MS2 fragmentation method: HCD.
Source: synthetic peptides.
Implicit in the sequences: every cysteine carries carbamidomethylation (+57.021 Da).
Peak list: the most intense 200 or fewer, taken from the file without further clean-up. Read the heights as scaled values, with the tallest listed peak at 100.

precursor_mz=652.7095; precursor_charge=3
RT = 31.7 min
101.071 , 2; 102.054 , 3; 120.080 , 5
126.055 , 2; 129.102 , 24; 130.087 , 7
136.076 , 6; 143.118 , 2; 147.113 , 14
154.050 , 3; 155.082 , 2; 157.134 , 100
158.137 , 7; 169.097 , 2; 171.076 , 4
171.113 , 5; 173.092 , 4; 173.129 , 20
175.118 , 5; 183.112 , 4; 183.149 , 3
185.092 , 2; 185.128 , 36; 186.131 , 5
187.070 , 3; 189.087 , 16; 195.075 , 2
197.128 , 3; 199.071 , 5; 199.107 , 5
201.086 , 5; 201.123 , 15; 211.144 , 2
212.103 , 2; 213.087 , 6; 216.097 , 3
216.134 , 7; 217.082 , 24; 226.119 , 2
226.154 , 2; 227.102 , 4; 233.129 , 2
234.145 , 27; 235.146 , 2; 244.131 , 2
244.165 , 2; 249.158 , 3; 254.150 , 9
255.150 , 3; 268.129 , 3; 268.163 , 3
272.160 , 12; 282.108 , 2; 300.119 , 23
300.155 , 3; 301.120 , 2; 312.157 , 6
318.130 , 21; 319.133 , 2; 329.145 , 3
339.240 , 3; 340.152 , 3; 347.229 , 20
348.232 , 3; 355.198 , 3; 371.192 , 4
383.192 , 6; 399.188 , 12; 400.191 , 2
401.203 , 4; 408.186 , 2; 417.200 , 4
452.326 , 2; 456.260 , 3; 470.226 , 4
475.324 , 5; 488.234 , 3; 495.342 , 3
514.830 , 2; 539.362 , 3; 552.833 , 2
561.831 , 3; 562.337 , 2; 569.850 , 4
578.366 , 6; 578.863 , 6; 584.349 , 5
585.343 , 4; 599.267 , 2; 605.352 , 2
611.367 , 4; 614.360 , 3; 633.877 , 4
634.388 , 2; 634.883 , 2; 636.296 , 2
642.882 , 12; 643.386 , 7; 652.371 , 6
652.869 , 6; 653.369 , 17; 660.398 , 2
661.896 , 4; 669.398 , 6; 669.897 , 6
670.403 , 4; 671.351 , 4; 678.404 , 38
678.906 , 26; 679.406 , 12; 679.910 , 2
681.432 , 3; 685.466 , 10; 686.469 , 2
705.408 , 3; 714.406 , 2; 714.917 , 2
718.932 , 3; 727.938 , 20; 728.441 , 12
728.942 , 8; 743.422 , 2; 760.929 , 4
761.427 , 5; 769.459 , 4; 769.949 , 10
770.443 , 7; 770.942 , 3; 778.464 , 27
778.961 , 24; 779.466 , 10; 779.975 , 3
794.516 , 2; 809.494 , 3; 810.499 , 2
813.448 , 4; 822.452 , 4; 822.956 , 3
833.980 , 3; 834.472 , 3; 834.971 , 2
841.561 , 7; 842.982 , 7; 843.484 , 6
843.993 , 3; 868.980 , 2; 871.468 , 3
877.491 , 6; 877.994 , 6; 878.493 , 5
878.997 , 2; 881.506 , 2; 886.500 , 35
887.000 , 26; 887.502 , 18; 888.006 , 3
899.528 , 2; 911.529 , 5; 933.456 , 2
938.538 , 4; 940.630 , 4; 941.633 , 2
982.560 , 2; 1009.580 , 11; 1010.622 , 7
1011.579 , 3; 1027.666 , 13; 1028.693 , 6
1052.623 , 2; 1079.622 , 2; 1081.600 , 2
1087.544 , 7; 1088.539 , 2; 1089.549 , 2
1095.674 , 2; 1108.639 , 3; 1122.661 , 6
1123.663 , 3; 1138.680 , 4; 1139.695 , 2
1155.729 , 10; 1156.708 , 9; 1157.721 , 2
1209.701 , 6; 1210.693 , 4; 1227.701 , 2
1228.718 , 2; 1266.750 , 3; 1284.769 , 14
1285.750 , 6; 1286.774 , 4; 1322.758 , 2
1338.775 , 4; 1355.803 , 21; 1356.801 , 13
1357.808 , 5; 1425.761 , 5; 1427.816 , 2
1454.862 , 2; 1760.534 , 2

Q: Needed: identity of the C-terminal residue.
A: K = lysine.

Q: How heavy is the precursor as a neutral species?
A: 1955.107 Da, obtained as 3 × (m/z − 1.00728).

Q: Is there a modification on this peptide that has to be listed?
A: No, nothing to report.

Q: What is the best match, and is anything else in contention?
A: ALSETVAEQSVRPLKLSK - confident

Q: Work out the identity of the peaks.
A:
  101.071 imm(Q)
  102.054 imm(E)
  129.102 y1-H2O
  130.087 y1-NH3
  143.118 internal VA-CO
  147.113 y1
  157.134 a2
  158.137 a2 iso1
  171.113 internal VA
  173.092 internal AE-CO
  173.129 internal LS-CO
  183.112 internal LS-H2O
  183.149 internal PL-CO
  185.128 b2
  186.131 b2 iso1
  189.087 internal SE-CO
  199.071 internal SE-H2O
  201.086 internal AE
  201.123 internal LS
  211.144 internal PL
  216.097 internal QS
  216.134 y2-H2O
  217.082 internal SE
  234.145 y2
  235.146 y2 iso1
  244.165 a3
  254.150 b3-H2O
  255.150 b3-H2O iso1
  272.160 b3
  300.119 internal SET-H2O
  300.155 internal VAE
  301.120 internal SET-H2O iso1
  318.130 internal SET
  319.133 internal SET iso1
  329.145 internal AEQ
  339.240 internal PLK
  347.229 y3
  348.232 y3 iso1
  383.192 b4-H2O
  401.203 b4
  417.200 internal SETV
  452.326 internal PLKL
  475.324 y4
  495.342 internal RPLK
  569.850 y10-NH3++
  578.366 y10++
  578.863 y10++ iso1
  633.877 y11-H2O++
  642.882 y11++
  643.386 y11++ iso1
  669.398 y12-H2O++
  669.897 y12-NH3++
  670.403 y12-NH3++ iso1
  678.404 y12++
  678.906 y12++ iso1
  679.406 y12++ iso2
  679.910 y12++ iso3
  685.466 y6
  686.469 y6 iso1
  718.932 y13-H2O++
  727.938 y13++
  728.441 y13++ iso1
  728.942 y13++ iso2
  769.459 y14-H2O++
  769.949 y14-NH3++
  778.464 y14++
  778.961 y14++ iso1
  779.466 y14++ iso2
  779.975 y14++ iso3
  833.980 y15-H2O++
  841.561 y7
  842.982 y15++
  843.484 y15++ iso1
  843.993 y15++ iso2
  877.491 y16-H2O++
  877.994 y16-H2O++ iso1
  878.493 y16-H2O++ iso2
  878.997 y16-H2O++ iso3
  886.500 y16++
  887.000 y16++ iso1
  887.502 y16++ iso2
  888.006 y16++ iso3
  940.630 y8
  941.633 y8 iso1
  1027.666 y9
  1155.729 y10
  1266.750 y11-H2O
  1284.769 y11
  1338.775 y12-NH3
  1355.803 y12
  1356.801 y12 iso1
  1357.808 y12 iso2
  1454.862 y13

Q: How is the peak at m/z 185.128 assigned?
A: m/z 185.128 represents b2, namely the first 2 residues (AL), charge 1+.

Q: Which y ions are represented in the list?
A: y1, y2, y3, y4, y6, y7, y8, y9, y10, y11, y12, y13, y14, y15 and y16.

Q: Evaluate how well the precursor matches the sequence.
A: Compared with the calculated m/z (652.7090), the error amounts to +0.8 ppm.